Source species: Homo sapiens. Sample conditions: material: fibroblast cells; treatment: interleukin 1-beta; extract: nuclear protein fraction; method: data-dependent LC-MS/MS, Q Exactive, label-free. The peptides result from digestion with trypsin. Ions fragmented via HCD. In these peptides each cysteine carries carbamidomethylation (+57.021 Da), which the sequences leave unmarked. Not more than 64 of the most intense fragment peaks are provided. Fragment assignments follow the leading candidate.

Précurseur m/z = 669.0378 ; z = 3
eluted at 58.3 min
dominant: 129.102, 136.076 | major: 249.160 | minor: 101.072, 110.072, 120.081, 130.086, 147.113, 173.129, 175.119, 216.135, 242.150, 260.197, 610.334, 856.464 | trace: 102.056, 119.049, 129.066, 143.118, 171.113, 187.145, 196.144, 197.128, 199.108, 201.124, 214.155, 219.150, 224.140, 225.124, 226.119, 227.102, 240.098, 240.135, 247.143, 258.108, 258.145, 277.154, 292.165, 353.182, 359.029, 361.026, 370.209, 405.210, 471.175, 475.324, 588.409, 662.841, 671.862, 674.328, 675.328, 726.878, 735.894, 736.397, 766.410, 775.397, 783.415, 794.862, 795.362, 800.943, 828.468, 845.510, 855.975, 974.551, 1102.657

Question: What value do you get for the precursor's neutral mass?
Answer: Take the m/z, subtract 1.00728, multiply what remains by 3, and you get 2004.092 Da.

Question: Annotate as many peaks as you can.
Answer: 147.113 [y1], 260.197 [y2], 475.324 [y4], 588.409 [y5], 845.510 [y7], 974.551 [y8], 1102.657 [y9], 800.943 [y13^2+], 277.154 [b2], 405.210 [b3], 129.102 [y1-18], 130.086 [y1-17], 671.862 [y11-17^2+], 735.894 [y12-17^2+], 855.975 [y14-18^2+], 856.464 [y14-17^2+], 249.160 [a2], 173.129 [internal-LS-28], 201.124 [internal-LS], 214.155 [internal-LQ-28], 216.135 [internal-SK], 240.098 [internal-QE-18], 240.135 [internal-EK-18], 242.150 [internal-LQ], 258.108 [internal-QE], 258.145 [internal-EK], 370.209 [internal-QLQ], 101.072 [imm(Q)], 102.056 [imm(E)], 136.076 [imm(Y)], 736.397 [y12-17^2+ iso1]

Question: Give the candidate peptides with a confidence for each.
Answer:
1) YLQLQQEKEQELSKLK - 0.99

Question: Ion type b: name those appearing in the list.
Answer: b2 and b3.

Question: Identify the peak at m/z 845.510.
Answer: m/z: 845.510 | Ion: y7 | Description: the last 7 residues (QELSKLK), charge 1+

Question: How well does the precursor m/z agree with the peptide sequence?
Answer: The computed m/z is 669.0370; the error is therefore +1.2 ppm.

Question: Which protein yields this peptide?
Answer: Golgi integral membrane protein 4 (GOLIM4, O00461), residues 157 to 172.